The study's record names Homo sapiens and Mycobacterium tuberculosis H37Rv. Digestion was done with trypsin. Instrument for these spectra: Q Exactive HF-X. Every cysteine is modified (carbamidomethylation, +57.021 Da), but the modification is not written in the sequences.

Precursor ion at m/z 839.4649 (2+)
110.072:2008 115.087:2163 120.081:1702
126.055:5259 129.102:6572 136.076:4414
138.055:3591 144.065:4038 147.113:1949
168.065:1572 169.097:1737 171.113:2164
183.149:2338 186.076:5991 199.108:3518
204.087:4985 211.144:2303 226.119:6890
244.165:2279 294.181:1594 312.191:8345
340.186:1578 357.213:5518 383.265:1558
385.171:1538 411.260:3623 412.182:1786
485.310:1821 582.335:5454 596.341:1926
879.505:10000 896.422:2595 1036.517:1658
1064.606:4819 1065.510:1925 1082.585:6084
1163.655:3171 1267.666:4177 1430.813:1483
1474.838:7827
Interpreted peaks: no assignments
Hits: unidentified
Measured neutral mass: 1676.915 Da